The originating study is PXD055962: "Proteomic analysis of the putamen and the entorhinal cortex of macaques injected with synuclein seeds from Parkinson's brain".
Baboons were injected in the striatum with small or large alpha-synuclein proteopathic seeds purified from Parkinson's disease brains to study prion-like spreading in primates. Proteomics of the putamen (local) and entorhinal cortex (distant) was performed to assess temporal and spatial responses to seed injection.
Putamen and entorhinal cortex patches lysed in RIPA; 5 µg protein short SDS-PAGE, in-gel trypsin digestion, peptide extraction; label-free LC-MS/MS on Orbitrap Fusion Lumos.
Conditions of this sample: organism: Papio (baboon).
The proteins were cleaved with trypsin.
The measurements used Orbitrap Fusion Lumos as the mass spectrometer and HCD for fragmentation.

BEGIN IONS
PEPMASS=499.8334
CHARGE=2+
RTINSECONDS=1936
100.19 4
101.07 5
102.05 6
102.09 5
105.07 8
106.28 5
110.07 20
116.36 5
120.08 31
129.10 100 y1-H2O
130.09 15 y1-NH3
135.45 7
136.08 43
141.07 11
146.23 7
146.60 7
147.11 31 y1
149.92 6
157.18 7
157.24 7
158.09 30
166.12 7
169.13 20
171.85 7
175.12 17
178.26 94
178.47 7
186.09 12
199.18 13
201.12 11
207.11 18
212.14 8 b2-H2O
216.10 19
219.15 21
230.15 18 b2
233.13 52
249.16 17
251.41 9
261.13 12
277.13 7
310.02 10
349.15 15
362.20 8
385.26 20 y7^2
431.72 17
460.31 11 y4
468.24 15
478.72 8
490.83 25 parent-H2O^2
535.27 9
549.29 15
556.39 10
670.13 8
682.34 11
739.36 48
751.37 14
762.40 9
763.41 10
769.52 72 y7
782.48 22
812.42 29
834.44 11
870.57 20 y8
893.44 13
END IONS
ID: KTPVIVTLK
Confidence: 99%
Mods: none; Elemental formula: C47H87N11O12; Explained intensity: 28%; Bond coverage: 4 of 8; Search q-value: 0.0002; From protein: Hypoxia up-regulated protein 1 (HYOU1, A0A096N338)